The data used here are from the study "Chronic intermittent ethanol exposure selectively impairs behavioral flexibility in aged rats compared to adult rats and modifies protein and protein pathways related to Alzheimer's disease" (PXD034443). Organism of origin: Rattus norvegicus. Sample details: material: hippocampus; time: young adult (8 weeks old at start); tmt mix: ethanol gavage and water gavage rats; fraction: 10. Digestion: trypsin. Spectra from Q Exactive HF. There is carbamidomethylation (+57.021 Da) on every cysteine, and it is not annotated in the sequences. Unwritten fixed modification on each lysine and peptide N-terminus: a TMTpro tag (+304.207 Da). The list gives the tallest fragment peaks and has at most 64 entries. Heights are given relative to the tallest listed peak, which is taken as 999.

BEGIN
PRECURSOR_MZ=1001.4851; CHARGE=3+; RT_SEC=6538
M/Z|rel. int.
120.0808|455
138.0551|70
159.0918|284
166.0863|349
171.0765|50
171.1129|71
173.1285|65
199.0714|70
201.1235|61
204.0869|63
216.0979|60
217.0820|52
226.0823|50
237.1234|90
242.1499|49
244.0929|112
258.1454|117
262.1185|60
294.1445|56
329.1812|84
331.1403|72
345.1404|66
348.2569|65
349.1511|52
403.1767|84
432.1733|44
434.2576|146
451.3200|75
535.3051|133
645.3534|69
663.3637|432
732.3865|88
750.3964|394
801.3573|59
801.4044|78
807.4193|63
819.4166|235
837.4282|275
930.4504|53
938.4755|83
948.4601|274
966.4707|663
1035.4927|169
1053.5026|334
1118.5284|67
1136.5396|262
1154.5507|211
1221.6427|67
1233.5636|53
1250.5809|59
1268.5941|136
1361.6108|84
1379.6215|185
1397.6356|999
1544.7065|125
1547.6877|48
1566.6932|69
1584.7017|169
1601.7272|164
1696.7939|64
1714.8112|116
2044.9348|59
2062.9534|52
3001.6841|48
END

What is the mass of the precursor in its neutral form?
The value is 3001.433 Da, the product of (m/z − 1.00728) and 3.

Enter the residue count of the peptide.
Number of residues: 24.

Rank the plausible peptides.
- ETQSSESTNEFGIFNSLWFSLGAF, 99%

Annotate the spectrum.
y1 = 166.0863, y2 = 237.1234, y3 = 294.1445, b1 = 434.2576, b2 = 535.3051, b3 = 663.3637, b4 = 750.3964, b5 = 837.4282, b6 = 966.4707, b7 = 1053.5026, b8 = 1154.5507, b9 = 1268.5941, b10 = 1397.6356, b11 = 1544.7065, b12 = 1601.7272, b13 = 1714.8112, b16 = 2062.9534, b3-H2O = 645.3534, b4-H2O = 732.3865, b5-H2O = 819.4166, b6-H2O = 948.4601, b7-H2O = 1035.4927, b8-H2O = 1136.5396, b9-H2O = 1250.5809, b10-H2O = 1379.6215, b12-NH3 = 1584.7017, b13-H2O = 1696.7939, b16-H2O = 2044.9348, a6 = 938.4755, int. GI = 171.1129, int. SL-CO = 173.1285, int. SE-H2O = 199.0714, int. SL = 201.1235, int. QS = 216.0979, int. SE = 217.0820, int. NE-H2O = 226.0823, int. LGA = 242.1499, int. NE = 244.0929, int. SLG = 258.1454, int. FN = 262.1185, int. SLGA = 329.1812, int. FNS-H2O = 331.1403, int. TNE = 345.1404, int. FNS = 349.1511, int. QSSE = 432.1733, immonium F = 120.0808, immonium W = 159.0918

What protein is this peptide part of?
Glutamate receptor 2 (Gria2, P19491), residues 582 to 605.